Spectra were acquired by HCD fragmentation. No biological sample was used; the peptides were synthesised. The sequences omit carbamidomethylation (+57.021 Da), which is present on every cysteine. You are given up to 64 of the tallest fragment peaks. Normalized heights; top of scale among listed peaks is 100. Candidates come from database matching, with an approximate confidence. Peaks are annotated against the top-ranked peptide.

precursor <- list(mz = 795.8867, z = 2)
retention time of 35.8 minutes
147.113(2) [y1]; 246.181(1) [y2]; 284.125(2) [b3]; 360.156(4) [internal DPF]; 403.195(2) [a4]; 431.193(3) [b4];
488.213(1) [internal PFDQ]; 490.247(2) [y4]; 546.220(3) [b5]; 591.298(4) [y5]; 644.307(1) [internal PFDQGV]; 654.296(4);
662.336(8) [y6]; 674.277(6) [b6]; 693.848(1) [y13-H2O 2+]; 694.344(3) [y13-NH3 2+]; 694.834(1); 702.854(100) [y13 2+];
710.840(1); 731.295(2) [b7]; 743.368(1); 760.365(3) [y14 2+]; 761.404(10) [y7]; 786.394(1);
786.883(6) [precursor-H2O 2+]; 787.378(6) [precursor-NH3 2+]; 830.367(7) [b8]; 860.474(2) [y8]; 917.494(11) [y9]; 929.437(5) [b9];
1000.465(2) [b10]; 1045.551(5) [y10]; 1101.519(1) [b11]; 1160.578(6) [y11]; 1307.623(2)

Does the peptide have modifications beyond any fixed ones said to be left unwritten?
No, there is none to report.

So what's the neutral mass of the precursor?
Neutral mass = 2 × (m/z − 1.00728) = 1589.759 Da.

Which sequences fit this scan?
ADPFDQGVVATDEVK
Certainty: secure
Other possibilities: -

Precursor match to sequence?
The error is +1.0 ppm relative to the theoretical m/z of 795.8859.

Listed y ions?
y1, y2, y4, y5, y6, y7, y8, y9, y10, y11, y13 and y14.

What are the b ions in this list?
b3, b4, b5, b6, b7, b8, b9, b10 and b11.

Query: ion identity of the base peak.
The ion y13 2+ gives the peak at m/z 702.854; it corresponds to the last 13 residues (PFDQGVVATDEVK), charge 2+.